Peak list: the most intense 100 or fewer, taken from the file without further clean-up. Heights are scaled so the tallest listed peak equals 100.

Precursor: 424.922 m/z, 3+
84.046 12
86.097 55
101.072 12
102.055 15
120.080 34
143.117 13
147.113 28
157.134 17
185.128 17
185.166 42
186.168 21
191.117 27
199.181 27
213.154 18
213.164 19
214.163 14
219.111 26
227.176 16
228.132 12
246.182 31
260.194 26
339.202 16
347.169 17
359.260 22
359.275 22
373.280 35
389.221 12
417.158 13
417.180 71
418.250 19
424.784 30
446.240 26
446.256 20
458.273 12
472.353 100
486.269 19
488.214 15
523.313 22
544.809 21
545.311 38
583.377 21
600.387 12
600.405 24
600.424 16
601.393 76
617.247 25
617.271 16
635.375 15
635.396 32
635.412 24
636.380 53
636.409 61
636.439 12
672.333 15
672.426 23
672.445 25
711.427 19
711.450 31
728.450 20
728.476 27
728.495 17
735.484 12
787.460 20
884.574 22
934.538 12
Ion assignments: 147.113 y1+ +K; 260.194 y2+ +L; 373.280 y3+ +L; 472.353 y4+ +V; 600.405 y5+ +Q; 728.476 y6+ +Q; 884.574 y8+ +GV; 219.111 b2+ +AF; 389.221 b4+ +AV; 446.240 b5+ +G; 545.311 b6+ +V; 583.377 y5-NH3+; 711.450 y6-NH3+; 191.117 a2+; 418.250 a5+; 86.097 imm. L/I; 101.072 imm. Q; 120.080 imm. F
Best candidate: AFAVGVQQVLLK (very likely, 90%)
Chemical formula: C60H101N15O15
Monoisotopic mass: 1271.7602 Da
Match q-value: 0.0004
Protein match: Importin-7 (IPO7, O95373)
Location: 295-306
Species: Homo sapiens
Order taken from the database: A1-F2, A3-V4

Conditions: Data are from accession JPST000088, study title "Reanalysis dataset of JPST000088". The sample under study is from Homo sapiens. Raw data were re-searched with three search engines and a combined score under target-decoy FDR control. Runs are repeated analyses of the same fibroblast line, with no experimental groups. enzyme=trypsin. The data come from TripleTOF 5600.